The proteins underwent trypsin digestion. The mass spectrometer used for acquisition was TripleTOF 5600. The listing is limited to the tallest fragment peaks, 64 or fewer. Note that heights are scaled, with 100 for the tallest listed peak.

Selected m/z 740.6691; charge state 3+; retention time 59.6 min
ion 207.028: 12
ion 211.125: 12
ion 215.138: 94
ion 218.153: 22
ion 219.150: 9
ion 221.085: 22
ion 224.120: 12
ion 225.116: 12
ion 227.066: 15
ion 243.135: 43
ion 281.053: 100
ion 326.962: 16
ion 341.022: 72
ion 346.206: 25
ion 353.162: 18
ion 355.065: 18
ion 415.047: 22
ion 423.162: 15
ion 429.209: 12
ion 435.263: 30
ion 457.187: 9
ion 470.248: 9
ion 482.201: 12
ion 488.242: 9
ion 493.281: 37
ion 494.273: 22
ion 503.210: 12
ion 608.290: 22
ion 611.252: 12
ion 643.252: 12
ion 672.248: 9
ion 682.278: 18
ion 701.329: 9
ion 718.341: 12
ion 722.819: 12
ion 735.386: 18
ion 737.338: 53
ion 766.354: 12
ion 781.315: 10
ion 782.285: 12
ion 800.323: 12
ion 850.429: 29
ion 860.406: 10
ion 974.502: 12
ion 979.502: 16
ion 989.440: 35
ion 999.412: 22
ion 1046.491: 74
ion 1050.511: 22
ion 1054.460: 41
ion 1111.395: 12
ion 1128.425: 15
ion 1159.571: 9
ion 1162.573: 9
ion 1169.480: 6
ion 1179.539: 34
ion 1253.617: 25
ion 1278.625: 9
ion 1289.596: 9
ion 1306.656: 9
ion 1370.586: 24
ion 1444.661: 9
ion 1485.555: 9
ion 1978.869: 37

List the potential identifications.
IEWMESHQEAELEDFQAK, 0.99

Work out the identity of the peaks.
215.138: a2
218.153: y2
243.135: b2
346.206: y3
429.209: b3
482.201: int(ESHQ)
493.281: y4
737.338: y6
766.354: y13^2+
850.429: y7
989.440: y16^2+
1050.511: y9
1179.539: y10
1289.596: y11-H2O
1370.586: b11
1444.661: y12

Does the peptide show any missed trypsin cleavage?
It has none.

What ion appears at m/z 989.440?
That peak, m/z 989.440, is y16^2+: the last 16 residues (WMESHQEAELEDFQAK), charge 2+.

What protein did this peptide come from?
Endoplasmic reticulum chaperone BIP (A0A8C7TUC5), residues 602 to 619 (other genes whose proteins hold it: 3).